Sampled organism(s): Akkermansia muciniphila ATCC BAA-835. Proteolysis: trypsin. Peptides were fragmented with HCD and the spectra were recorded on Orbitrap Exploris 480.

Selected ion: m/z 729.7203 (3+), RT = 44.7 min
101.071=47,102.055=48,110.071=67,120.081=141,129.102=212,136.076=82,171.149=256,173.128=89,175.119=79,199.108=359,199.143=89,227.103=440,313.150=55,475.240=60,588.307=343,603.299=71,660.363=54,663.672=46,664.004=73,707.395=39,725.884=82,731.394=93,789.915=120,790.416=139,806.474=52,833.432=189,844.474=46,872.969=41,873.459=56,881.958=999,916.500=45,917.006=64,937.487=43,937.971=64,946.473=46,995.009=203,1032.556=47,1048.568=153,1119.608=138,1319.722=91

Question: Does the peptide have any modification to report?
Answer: Nope.

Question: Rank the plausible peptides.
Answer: VVPEPSGAMSLAGFLKQWNR
Assignment confidence: 99%

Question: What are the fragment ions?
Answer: 881.958 y16++, 227.103 int. PE, 199.108 int. PE-CO, 171.149 a2, 995.009 y18++, 833.432 y15++, 1048.568 y8, 120.081 imm(F), 790.416 y14++ isotope, 1119.608 y9, 789.915 y14++, 731.394 y5, 1319.722 y11, 199.143 b2, 725.884 y12++, 175.119 y1, 664.004 y18+++ isotope, 603.299 y4, 937.971 y17-NH3++, 475.240 y3, 313.150 int. PSGA, 660.363 y11++, 102.055 imm(E), 101.071 imm(Q), 844.474 y6, 946.473 y17++, 663.672 y18+++